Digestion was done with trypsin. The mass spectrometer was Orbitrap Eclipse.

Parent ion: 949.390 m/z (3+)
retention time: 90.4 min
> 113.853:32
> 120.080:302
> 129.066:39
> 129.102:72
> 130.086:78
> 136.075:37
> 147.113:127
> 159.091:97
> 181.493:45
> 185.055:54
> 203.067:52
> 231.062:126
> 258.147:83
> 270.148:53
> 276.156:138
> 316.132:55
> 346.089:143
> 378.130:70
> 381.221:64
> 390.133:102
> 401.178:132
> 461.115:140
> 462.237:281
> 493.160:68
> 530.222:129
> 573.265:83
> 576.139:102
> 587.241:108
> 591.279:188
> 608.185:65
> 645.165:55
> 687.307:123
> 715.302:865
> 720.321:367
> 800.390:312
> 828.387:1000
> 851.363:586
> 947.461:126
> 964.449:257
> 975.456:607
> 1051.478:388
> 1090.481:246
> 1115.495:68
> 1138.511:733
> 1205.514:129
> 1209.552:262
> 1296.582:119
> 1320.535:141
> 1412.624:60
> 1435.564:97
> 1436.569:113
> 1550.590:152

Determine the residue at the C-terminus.
Lysine, symbol K.

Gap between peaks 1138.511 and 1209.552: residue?
The difference is 71.041, which corresponds to alanine (A), residue mass 71.037.

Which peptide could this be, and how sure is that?
REDEGQLFDDDDDSASSLMEEWEK
Estimated probability: 99%

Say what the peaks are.
147.113 [y1], 276.156 [y2], 462.237 [y3], 591.279 [y4], 720.321 [y5], 851.363 [y6], 964.449 [y7], 1051.478 [y8], 1138.511 [y9], 1209.552 [y10], 1296.582 [y11], 401.178 [b3], 530.222 [b4], 587.241 [b5], 715.302 [b6], 828.387 [b7], 975.456 [b8], 1090.481 [b9], 1205.514 [b10], 1320.535 [b11], 1435.564 [b12], 1550.590 [b13], 129.102 [y1-H2O], 130.086 [y1-NH3], 258.147 [y2-H2O], 573.265 [y4-H2O], 687.307 [a6], 800.390 [a7], 947.461 [a8], 185.055 [internal-DS-H2O], 203.067 [internal-DS], 231.062 [internal-DD], 316.132 [internal-EW], 346.089 [internal-DDD], 378.130 [internal-FDD], 390.133 [internal-MEE], 461.115 [internal-DDDD], 493.160 [internal-FDDD], 120.080 [immonium F], 159.091 [immonium W], 1436.569 [b12+i]

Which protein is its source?
Emp24/gp25L/p24 family protein (TGME49_310750, A0A125YIQ0), residues 389 to 412.

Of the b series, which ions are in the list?
b3, b4, b5, b6, b7, b8, b9, b10, b11, b12 and b13.

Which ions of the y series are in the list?
y1, y2, y3, y4, y5, y6, y7, y8, y9, y10 and y11.

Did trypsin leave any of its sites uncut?
It contains 1, located after R1.